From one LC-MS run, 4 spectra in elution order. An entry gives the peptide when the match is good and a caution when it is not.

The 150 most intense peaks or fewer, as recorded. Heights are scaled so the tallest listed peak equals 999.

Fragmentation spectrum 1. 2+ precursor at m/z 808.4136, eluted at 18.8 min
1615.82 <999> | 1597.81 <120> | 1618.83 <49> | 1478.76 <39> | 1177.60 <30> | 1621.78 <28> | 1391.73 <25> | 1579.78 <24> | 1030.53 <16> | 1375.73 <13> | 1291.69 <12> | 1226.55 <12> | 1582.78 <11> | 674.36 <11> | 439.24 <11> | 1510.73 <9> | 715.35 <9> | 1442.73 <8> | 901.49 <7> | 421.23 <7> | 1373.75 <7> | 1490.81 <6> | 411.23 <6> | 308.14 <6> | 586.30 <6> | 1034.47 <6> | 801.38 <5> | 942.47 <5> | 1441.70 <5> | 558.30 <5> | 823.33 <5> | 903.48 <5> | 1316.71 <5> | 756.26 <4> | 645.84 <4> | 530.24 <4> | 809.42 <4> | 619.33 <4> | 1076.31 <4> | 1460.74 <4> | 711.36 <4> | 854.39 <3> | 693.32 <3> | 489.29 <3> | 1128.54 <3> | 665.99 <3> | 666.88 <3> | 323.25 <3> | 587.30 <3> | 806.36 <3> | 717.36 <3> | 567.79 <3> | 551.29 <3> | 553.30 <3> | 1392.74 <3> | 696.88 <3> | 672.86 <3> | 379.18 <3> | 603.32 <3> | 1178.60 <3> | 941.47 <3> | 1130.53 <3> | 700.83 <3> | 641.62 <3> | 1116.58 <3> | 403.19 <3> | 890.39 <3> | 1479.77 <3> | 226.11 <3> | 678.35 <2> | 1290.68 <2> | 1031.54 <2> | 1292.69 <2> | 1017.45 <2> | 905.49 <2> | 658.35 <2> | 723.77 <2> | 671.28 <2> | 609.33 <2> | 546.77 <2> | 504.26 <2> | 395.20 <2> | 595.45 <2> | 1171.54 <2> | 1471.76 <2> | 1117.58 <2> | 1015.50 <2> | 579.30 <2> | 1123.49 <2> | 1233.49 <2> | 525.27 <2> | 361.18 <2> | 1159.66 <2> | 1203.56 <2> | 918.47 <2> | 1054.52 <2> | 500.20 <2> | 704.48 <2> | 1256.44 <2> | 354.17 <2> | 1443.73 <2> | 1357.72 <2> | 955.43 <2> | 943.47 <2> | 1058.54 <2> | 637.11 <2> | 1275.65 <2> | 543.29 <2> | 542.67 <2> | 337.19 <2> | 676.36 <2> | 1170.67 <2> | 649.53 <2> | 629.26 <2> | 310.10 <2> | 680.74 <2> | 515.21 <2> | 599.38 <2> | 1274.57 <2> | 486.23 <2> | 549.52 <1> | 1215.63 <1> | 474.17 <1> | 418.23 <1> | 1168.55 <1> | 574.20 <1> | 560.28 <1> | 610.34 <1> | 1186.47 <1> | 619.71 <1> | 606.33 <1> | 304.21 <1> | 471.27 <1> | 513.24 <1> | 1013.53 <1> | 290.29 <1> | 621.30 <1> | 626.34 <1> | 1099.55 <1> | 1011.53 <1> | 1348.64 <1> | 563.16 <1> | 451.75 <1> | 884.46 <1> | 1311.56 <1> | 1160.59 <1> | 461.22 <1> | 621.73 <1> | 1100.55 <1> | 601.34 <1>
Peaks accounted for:
m/z 361.18: y3
m/z 603.32: y5
m/z 674.36: y6
m/z 901.49: y8
m/z 1030.53: y9
m/z 1177.60: y10
m/z 1290.68: y11
m/z 645.84: y11 2+
m/z 1391.73: y12
m/z 1478.76: y13
m/z 439.24: b4
m/z 586.30: b5
m/z 715.35: b6
m/z 942.47: b8
m/z 1441.70: b13
m/z 471.27: y4-H2O
m/z 884.46: y8-NH3
m/z 1460.74: y13-H2O
m/z 308.14: b3-H2O
m/z 558.30: a5
m/z 1615.82: precursor
m/z 943.47: b8 M+1
m/z 1178.60: y10 M+1
m/z 1392.74: y12 M+1
m/z 1479.77: y13 M+1
Assignment: HSTIFENLANKADR
Assignment confidence: 90%
Lower-ranked matches: none in contention
PTMs: none; Molecular formula: C69H110N22O23; Theoretical neutral mass: 1614.8114 Da; Precursor error: +0.8 ppm; Matched intensity: 68%; Order not shown by the fragments: N7-L8, N10-K11, A12-D13

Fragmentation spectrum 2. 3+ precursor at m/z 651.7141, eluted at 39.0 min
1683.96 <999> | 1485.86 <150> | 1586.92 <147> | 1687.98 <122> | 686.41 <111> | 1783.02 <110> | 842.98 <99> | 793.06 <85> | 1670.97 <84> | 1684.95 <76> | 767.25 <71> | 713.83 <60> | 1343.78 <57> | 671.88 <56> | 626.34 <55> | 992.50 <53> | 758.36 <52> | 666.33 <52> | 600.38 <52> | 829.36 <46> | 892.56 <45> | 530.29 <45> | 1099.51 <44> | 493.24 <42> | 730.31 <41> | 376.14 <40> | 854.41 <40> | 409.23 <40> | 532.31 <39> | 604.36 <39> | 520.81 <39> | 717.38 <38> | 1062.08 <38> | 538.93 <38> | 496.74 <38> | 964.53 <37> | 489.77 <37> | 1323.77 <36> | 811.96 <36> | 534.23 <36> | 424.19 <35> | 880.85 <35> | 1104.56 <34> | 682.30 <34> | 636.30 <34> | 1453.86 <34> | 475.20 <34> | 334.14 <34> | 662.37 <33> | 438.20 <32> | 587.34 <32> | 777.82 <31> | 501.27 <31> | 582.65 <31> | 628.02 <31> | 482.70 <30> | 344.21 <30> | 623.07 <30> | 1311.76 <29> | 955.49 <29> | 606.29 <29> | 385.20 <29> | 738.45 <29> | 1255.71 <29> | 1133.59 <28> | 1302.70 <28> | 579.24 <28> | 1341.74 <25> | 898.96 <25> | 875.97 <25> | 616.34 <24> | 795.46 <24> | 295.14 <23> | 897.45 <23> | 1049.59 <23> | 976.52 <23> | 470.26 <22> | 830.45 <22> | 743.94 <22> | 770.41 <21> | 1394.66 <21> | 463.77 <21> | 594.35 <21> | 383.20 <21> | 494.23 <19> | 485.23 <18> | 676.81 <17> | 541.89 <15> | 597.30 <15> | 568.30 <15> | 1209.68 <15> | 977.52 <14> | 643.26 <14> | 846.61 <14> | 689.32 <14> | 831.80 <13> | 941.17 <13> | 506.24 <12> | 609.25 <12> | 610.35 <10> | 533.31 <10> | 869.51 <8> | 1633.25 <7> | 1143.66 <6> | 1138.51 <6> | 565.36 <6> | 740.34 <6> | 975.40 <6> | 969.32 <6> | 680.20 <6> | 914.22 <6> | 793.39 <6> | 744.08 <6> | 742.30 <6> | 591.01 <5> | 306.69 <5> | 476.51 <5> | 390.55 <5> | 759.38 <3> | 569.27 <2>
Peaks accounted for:
m/z 520.81: y9 2+
m/z 594.35: y10 2+
m/z 686.41: y12 2+
m/z 1485.86: y13
m/z 1586.92: y14
m/z 1683.96: y15
m/z 1783.02: y16
m/z 1209.68: b12-NH3
m/z 1684.95: y15 M+1
Assignment: GLVPTNAIFITVLRDPAR
Assignment confidence: 90%
Lower-ranked matches: none in contention
PTMs: none; Molecular formula: C89H149N25O24; Theoretical neutral mass: 1952.1207 Da; Precursor error: -0.1 ppm; Matched intensity: 34%; Order not shown by the fragments: G1-L2, A7-I8, I10-R18

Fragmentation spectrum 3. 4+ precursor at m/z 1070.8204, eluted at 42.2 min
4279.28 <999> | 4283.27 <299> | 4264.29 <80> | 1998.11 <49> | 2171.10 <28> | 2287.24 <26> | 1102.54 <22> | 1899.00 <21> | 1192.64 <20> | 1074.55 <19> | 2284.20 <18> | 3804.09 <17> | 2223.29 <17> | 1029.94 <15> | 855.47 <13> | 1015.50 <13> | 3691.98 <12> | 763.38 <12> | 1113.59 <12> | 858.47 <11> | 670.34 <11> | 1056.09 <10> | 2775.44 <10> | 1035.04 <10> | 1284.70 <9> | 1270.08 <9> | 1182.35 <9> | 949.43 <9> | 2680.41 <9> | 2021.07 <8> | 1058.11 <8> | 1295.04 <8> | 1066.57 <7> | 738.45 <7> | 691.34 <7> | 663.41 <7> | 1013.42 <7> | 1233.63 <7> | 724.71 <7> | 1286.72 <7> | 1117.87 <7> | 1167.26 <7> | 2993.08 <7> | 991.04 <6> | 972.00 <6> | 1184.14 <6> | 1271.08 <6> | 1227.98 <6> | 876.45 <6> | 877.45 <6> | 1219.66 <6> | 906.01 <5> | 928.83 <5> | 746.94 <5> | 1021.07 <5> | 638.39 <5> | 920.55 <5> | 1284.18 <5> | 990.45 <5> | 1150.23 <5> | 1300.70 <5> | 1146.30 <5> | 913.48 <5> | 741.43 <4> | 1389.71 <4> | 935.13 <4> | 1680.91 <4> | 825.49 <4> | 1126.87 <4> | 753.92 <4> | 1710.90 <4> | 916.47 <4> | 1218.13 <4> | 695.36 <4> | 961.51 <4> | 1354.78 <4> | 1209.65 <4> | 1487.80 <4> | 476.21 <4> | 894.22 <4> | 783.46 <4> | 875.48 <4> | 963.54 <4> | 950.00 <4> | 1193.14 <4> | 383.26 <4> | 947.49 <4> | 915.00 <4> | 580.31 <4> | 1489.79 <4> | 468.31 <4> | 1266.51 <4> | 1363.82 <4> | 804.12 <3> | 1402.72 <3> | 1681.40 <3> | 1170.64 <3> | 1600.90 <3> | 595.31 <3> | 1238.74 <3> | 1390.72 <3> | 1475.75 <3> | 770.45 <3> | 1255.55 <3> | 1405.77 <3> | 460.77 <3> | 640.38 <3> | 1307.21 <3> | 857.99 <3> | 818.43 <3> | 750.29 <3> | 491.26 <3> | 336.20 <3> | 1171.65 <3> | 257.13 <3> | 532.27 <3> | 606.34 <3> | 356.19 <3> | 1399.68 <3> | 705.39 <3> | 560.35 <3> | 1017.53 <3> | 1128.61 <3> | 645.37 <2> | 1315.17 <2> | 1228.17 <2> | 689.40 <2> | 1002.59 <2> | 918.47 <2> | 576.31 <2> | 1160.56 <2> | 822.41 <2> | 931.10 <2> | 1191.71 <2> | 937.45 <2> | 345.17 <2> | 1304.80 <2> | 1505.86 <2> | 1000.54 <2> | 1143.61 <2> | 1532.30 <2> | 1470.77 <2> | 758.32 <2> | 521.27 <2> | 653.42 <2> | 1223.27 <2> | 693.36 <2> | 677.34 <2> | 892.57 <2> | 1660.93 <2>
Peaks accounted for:
m/z 783.46: y7
m/z 460.77: y8 2+
m/z 1505.86: y15
m/z 855.47: y17 2+
m/z 818.43: y24 3+
m/z 1284.18: y25 2+
m/z 2680.41: y26
m/z 476.21: b4
m/z 532.27: b9 2+
m/z 972.00: b17 2+
m/z 2171.10: b19
m/z 2284.20: b20
m/z 2775.44: b25
m/z 1066.57: precursor-NH3 4+
Assignment: MTDKNFLGRPVEVLLNDDLIVSTGFGSGLATVHVTTVVHK
Assignment confidence: 60%
Lower-ranked matches: something else 40%

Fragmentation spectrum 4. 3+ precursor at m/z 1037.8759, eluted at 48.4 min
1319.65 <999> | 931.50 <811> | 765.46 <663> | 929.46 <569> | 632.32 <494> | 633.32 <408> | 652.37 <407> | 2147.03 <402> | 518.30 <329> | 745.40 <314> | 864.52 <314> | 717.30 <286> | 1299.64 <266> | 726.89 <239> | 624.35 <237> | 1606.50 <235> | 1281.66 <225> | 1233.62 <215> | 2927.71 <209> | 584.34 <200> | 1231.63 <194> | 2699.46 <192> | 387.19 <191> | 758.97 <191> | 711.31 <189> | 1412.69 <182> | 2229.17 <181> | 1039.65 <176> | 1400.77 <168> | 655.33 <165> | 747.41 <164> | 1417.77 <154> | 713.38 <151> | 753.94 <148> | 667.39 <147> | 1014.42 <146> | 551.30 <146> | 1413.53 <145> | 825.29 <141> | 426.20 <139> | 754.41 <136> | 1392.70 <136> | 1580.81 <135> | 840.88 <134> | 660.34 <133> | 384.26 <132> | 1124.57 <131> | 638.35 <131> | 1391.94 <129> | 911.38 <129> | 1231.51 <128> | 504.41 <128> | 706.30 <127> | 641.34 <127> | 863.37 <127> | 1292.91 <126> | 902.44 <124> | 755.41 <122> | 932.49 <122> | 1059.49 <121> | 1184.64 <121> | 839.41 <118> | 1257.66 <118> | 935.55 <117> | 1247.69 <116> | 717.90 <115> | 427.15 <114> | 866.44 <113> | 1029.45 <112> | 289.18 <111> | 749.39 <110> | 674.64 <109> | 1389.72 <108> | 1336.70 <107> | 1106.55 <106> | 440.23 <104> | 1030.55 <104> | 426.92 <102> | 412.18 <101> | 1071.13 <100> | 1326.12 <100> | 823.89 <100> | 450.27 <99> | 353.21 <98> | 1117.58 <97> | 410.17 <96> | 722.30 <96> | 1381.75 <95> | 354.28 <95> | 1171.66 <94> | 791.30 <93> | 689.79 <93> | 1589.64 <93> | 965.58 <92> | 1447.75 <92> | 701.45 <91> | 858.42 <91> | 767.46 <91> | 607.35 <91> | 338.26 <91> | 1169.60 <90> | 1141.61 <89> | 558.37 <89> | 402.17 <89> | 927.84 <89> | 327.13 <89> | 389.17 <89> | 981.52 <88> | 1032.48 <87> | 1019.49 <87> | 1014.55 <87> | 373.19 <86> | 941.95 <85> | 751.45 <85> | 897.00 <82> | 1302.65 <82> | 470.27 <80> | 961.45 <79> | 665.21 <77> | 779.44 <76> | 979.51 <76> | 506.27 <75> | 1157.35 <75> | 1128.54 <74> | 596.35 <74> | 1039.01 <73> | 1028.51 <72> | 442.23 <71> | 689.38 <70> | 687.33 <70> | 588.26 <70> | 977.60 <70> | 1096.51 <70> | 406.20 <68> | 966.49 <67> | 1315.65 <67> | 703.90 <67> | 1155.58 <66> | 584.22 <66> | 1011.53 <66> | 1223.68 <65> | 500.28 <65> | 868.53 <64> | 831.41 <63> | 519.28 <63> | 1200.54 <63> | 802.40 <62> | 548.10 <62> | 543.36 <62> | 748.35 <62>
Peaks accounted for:
m/z 632.32: y5
m/z 745.40: y6
m/z 931.50: y7
m/z 1030.55: y8
m/z 1117.58: y9
m/z 1319.65: y11
m/z 866.44: y15 2+
m/z 2147.03: y19
m/z 1124.57: y20 2+
m/z 929.46: y24 3+
m/z 652.37: b5
m/z 765.46: b6
m/z 864.52: b7
m/z 965.58: b8
m/z 1580.81: b14
m/z 387.19: y3-H2O
m/z 500.28: y4-H2O
m/z 373.19: internal-SVW
m/z 633.32: y5 M+1
Assignment: LLVYYIVTGEQTAELVSDSVWLNIEEK
Assignment confidence: 90%
Lower-ranked matches: none in contention
PTMs: none; Molecular formula: C143H223N31O46; Theoretical neutral mass: 3110.6063 Da; Precursor error: -0.2 ppm; Matched intensity: 30%; Order not shown by the fragments: L1-V3, G9-T12, A13-E14, L15-V16, S17-D18, N23-K27

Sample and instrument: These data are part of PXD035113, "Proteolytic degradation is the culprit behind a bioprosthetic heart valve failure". Sample species: Homo sapiens. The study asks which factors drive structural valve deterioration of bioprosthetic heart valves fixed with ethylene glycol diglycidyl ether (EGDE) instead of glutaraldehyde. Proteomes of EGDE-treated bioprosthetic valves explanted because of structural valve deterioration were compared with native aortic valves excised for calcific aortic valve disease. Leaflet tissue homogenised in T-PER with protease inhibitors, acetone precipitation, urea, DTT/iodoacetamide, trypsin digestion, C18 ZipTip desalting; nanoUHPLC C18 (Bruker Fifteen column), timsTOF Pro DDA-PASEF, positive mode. Proteins were cut into peptides with trypsin.